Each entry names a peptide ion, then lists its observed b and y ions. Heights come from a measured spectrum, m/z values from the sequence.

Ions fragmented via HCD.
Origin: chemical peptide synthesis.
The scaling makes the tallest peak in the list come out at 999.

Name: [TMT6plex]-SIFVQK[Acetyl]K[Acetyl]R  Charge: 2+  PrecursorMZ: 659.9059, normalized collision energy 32
175.119|999 (y1)
317.202|869 (b1)
345.224|100 (y2)
430.286|709 (b2)
487.797|130 (b6^2+)
515.330|160 (y3)
572.850|50 (b7^2+)
577.355|599 (b3)
643.389|410 (y4)
676.423|699 (b4)
742.457|400 (y5)
804.482|460 (b5)
889.525|709 (y6)
974.587|380 (b6)
1002.609|350 (y7)
1144.693|260 (b7)

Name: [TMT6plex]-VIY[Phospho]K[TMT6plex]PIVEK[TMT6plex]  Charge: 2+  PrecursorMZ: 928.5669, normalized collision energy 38
329.239|849 (b1)
376.276|729 (y1)
442.323|410 (b2)
505.318|480 (y2)
521.809|60 (b4^2+)
586.394|90 (y6^2+)
604.387|450 (y3)
626.877|90 (b6^2+)
676.411|80 (b7^2+)
685.352|180 (b3)
707.909|100 (y7^2+)
717.471|50 (y4)
740.933|80 (b8^2+)
764.451|270 (y8^2+)
814.524|999 (y5)
1042.610|390 (b4)
1139.663|30 (b5)
1171.781|120 (y6)
1252.747|150 (b6)
1351.815|120 (b7)
1414.811|90 (y7)
1480.858|120 (b8)
1527.895|100 (y8)

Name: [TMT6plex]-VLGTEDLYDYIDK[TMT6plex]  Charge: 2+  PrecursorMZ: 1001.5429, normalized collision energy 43
329.239|929 (b1)
376.276|999 (y1)
442.323|330 (b2)
491.303|250 (y2)
499.344|180 (b3)
600.392|100 (b4)
604.387|120 (y3)
729.434|120 (b5)
767.450|190 (y4)
844.461|529 (b6)
882.477|80 (y5)
957.545|90 (b7)
1045.540|30 (y6)
1158.624|40 (y7)
1235.636|160 (b9)

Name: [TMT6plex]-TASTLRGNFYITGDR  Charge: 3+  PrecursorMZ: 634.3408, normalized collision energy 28
175.119|999 (y1)
290.146|10 (y2)
331.218|90 (b1)
347.167|50 (y3)
402.255|40 (b2)
430.264|140 (b6^2+)
448.215|150 (y4)
458.774|10 (b7^2+)
489.287|60 (b3)
515.796|70 (b8^2+)
561.299|160 (y5)
589.330|180 (b9^2+)
590.335|200 (b4)
670.862|270 (b10^2+)
703.419|90 (b5)
706.868|20 (y12^2+)
724.362|150 (y6)
727.404|180 (b11^2+)
750.384|40 (y13^2+)
777.927|80 (b12^2+)
785.902|90 (y14^2+)
806.438|40 (b13^2+)
863.952|599 (b14^2+)
985.474|30 (y8)
1042.495|160 (y9)
1570.797|20 (y14)

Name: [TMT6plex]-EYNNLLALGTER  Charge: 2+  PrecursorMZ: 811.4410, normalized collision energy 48
175.119|719 (y1)
304.162|90 (y2)
359.213|689 (b1)
405.209|50 (y3)
462.231|100 (y4)
522.276|310 (b2)
575.315|80 (y5)
636.319|529 (b3)
646.352|100 (y6)
750.362|999 (b4)
759.436|60 (y7)
863.446|290 (b5)
872.520|40 (y8)
976.530|80 (b6)
986.563|20 (y9)
1047.567|30 (b7)
1263.669|30 (y11)

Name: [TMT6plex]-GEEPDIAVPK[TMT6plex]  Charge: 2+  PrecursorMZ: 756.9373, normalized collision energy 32
287.192|30 (b1)
376.276|70 (y1)
416.234|130 (b2)
473.328|999 (y2)
545.277|310 (b3)
572.397|100 (y3)
642.330|20 (b4)
643.434|70 (y4)
756.518|110 (y5)
870.441|120 (b6)
941.478|310 (b7)
968.598|110 (y7)
1040.546|310 (b8)
1097.640|20 (y8)

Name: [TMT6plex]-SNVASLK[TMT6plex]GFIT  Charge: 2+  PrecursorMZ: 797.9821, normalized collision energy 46
317.202|450 (b1)
431.245|999 (b2)
530.314|609 (b3)
579.866|130 (b7^2+)
601.351|649 (b4)
608.377|120 (b8^2+)
681.911|30 (b9^2+)
688.383|579 (b5)
794.497|70 (y5)
801.467|140 (b6)
907.581|20 (y6)
994.613|20 (y7)
1065.651|20 (y8)

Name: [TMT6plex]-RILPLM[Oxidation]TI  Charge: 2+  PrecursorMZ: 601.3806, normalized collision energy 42
132.102|260 (y1)
233.150|410 (y2)
355.250|879 (b4^2+)
380.185|30 (y3)
386.271|340 (b1)
411.792|999 (b5^2+)
485.309|290 (b6^2+)
499.355|120 (b2)
535.833|20 (b7^2+)
590.322|30 (y5)
612.439|280 (b3)
709.492|90 (b4)
822.576|460 (b5)
969.612|30 (b6)